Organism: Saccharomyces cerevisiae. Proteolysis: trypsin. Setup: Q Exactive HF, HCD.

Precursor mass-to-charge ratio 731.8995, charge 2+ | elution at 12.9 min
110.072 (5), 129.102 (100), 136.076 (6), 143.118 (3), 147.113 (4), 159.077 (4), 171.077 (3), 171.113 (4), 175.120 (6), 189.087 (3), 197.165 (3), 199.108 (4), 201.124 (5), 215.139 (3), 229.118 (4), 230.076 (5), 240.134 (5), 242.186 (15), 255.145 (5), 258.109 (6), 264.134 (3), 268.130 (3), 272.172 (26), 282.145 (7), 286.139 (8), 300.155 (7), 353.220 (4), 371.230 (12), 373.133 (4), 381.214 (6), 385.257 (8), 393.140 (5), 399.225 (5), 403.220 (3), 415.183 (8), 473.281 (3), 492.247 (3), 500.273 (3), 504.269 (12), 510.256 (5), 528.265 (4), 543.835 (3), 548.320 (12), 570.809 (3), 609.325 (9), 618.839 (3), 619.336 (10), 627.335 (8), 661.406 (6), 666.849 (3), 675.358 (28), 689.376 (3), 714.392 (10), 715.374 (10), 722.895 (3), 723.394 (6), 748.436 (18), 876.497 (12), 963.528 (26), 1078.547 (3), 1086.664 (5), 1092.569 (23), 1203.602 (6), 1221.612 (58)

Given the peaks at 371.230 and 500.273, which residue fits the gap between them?
The observed gap, 129.043, agrees with the residue mass of glutamate (E), 129.043.

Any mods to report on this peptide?
No, none.

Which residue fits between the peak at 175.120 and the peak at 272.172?
Spacing 97.052 -> proline (P), residue mass 97.053.

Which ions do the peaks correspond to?
175.12,y1
272.17,y2
385.26,y3
548.32,y4
661.41,y5
748.44,y6
876.50,y7
963.53,y8
1092.57,y9
1221.61,y10
675.36,y11(2+)
242.19,b2
371.23,b3
500.27,b4
1078.55,b9
255.15,y2-17
1203.60,y10-18
666.85,y11-17(2+)
353.22,b3-18
722.90,p-18(2+)
723.39,p-17(2+)
201.12,internal SI
492.25,internal QSIY
136.08,imm(Y)

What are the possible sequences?
1. IKEESQSIYIPR (confidence 99%)

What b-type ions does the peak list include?
b2, b3, b4 and b9.

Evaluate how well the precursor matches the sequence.
Since the calculated m/z is 731.8986, the error works out to +1.2 ppm.

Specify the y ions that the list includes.
y1, y2, y3, y4, y5, y6, y7, y8, y9, y10 and y11.